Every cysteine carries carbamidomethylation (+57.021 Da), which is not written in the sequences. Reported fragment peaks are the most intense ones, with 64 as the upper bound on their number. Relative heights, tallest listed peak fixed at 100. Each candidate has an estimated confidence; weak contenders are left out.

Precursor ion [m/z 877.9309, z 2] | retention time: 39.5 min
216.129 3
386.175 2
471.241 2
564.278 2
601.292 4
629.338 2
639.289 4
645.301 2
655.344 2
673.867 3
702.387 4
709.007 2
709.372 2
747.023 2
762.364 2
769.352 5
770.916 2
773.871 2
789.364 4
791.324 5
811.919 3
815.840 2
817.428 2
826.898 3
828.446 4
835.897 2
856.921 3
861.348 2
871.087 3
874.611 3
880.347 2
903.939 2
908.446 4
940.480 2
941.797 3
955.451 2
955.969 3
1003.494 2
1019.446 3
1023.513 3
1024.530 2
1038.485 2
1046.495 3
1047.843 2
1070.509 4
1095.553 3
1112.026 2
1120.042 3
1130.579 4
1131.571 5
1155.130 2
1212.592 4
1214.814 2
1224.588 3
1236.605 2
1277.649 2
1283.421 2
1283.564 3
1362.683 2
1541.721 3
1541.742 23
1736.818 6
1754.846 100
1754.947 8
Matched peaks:
y6: 702.387
y10: 1130.579
y11 +F: 1277.649
b13²⁺: 762.364
y14-NH3²⁺: 811.919
Candidate: DFSKFGEIEEVELGR
Certainty: low

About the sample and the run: Species in the dataset: Saccharomyces cerevisiae and Escherichia coli str. K-12 substr. W3110. Experimental condition: extract: newly synthesised protein eluate (amino acid-blocked streptavidin beads). Peptides were produced with trypsin as the protease. Spectrometer: Bruker Daltonics timsTOF series.